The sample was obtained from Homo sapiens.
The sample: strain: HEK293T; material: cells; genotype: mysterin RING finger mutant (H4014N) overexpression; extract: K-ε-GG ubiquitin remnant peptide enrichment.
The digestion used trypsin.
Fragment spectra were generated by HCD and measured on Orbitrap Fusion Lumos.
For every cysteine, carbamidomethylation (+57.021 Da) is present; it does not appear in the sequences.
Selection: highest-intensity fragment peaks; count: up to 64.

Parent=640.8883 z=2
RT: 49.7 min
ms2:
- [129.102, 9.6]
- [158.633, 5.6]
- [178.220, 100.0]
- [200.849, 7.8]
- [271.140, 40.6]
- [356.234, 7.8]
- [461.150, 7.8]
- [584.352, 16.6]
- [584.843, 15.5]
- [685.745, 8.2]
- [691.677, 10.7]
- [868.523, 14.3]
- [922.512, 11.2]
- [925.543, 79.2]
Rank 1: IK[+114.0429]GPNAVQLVK - 90%
Theoretical neutral mass: 1279.7612 Da
Precursor error: +0.6 ppm
Explained intensity: 41%
Bonds covered: 4 of 10
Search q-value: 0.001
Protein match: E3 ubiquitin-protein ligase HUWE1 (HUWE1, Q7Z6Z7)
Protein positions: 1916-1926
Species: Homo sapiens
Ions assigned: 868.523: y8, 925.543: y9, 584.352: y10(2+), 356.234: b2, 922.512: b8, 129.102: y1-18